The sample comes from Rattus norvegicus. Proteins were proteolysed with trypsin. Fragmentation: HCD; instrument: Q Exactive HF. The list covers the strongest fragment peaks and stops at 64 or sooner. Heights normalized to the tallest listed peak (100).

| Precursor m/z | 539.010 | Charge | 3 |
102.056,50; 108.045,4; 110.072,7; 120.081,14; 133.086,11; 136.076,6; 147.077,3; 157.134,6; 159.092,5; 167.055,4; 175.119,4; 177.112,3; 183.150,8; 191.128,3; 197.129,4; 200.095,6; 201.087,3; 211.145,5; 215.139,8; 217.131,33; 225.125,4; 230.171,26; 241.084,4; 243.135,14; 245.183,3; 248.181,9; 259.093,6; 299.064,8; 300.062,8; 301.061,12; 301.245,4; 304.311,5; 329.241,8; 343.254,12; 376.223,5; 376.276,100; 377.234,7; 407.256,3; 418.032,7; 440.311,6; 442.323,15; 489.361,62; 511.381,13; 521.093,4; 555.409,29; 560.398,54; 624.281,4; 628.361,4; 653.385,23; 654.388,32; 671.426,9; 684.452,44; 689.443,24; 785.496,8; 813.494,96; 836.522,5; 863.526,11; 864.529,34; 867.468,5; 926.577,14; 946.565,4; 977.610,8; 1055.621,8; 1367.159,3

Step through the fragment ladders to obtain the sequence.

Precursor: m/z 539.010; charge: 3+; neutral mass: 1614.008 Da.

The y ions, taken from the C-terminus, build up from water plus a proton (19.018):
y1 376.276: +357.258 = K(+229.16)
y2 489.361: +113.085 = L/I
y3 560.398: +71.037 = A
y4 689.443: +129.045 = E
From the final y ion to the whole peptide (MH+): 925.57 = unidentified residues

b ladder, starting at 1.007 for a proton, read from the N-terminus:
b1 329.241: +328.234 = V with the terminal +229.16
b2 442.323: +113.082 = L/I
b3 555.409: +113.086 = L/I
b4 684.452: +129.043 = E
b5 813.494: +129.042 = E
b6 926.577: +113.083 = L/I
b7 1055.621: +129.044 = E
From the last b ion to the whole peptide (MH+ - H2O): 541.38 = unidentified residues

For the matched peptide, [+229.1629]-VLLEELEALK[+229.1629], the calculated mass is 1614.001 Da. The masses do not tell L from I, so that choice is not read from the ladders.

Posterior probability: 0.99
Peak identities: immonium E at 102.06, int(EA) at 201.09, int(LE-CO) at 215.14, int(LE-H2O) at 225.13, whole tag at 230.17, int(EE-H2O) at 241.08, int(LE) at 243.14, y2++ at 245.18, int(EE) at 259.09, a1 at 301.25, b1 at 329.24, y1 at 376.28, b2 at 442.32, y2 at 489.36, b3 at 555.41, y3 at 560.40, y4-H2O at 671.43, b4 at 684.45, y4 at 689.44, y5-NH3 at 785.50, b5 at 813.49, b6 at 926.58, b7 at 1055.62